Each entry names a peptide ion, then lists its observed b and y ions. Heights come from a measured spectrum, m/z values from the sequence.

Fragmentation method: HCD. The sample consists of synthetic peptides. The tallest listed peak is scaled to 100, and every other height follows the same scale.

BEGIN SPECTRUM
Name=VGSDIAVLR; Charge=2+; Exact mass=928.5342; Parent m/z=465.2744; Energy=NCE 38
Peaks
157.10 -- 30 <b2>
175.12 -- 37 <y1>
244.13 -- 4 <b3>
288.20 -- 12 <y2>
359.16 -- 8 <b4>
387.27 -- 20 <y3>
458.31 -- 78 <y4>
543.28 -- 4 <b6>
571.39 -- 71 <y5>
686.42 -- 23 <y6>
755.43 -- 2 <b8>
773.45 -- 35 <y7>
830.47 -- 100 <y8>
END SPECTRUM

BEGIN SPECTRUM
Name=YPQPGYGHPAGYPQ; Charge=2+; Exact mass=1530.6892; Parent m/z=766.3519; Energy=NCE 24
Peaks
147.08 -- 3 <y1>
244.13 -- 100 <y2>
261.12 -- 7 <b2>
389.18 -- 22 <b3>
407.19 -- 4 <y3>
464.21 -- 2 <y4>
486.23 -- 1 <b4>
534.75 -- 2 <b10 2+>
563.26 -- 5 <b11 2+>
572.26 -- 4 <y11 2+>
632.30 -- 15 <y6>
636.29 -- 6 <y12 2+>
644.79 -- 16 <b12 2+>
684.82 -- 14 <y13 2+>
693.32 -- 5 <b13 2+>
706.32 -- 2 <b6>
826.38 -- 3 <y8>
900.40 -- 19 <b8>
1046.47 -- 2 <y10>
1068.49 -- 5 <b10>
1125.51 -- 5 <b11>
1143.52 -- 41 <y11>
1271.58 -- 3 <y12>
1288.57 -- 40 <b12>
END SPECTRUM

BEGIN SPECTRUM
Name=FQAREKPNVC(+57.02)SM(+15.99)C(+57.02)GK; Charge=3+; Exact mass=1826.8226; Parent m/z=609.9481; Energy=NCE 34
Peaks
147.11 -- 44 <y1>
204.13 -- 49 <y2>
276.13 -- 48 <b2>
347.17 -- 5 <b3>
364.16 -- 56 <y3>
380.71 -- 8 <b6 2+>
429.17 -- 4 <y7 2+>
429.24 -- 14 <b7 2+>
486.26 -- 14 <b8 2+>
503.27 -- 7 <b4>
511.20 -- 9 <y4>
534.72 -- 14 <y9 2+>
535.79 -- 21 <b9 2+>
598.23 -- 38 <y5>
598.76 -- 3 <y10 2+>
615.81 -- 7 <b10 2+>
632.32 -- 24 <b5>
659.32 -- 14 <b11 2+>
732.84 -- 6 <b12 2+>
758.26 -- 65 <y6>
760.41 -- 100 <b6>
776.86 -- 11 <y13 2+>
840.88 -- 4 <y14 2+>
841.37 -- 7 <b14 2+>
857.33 -- 20 <y7>
971.37 -- 8 <y8>
971.51 -- 9 <b8>
1068.43 -- 12 <y9>
1070.57 -- 7 <b9>
END SPECTRUM

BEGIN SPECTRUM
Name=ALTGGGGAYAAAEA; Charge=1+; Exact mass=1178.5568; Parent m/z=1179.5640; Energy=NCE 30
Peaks
185.13 -- 7 <b2>
286.18 -- 9 <b3>
290.13 -- 5 <y3>
361.17 -- 5 <y4>
400.22 -- 6 <b5>
457.24 -- 8 <b6>
514.26 -- 39 <b7>
585.30 -- 100 <b8>
595.27 -- 11 <y6>
748.36 -- 68 <b9>
819.40 -- 62 <b10>
837.37 -- 2 <y10>
890.44 -- 29 <b11>
894.40 -- 4 <y11>
995.44 -- 4 <y12>
1090.52 -- 8 <b13>
END SPECTRUM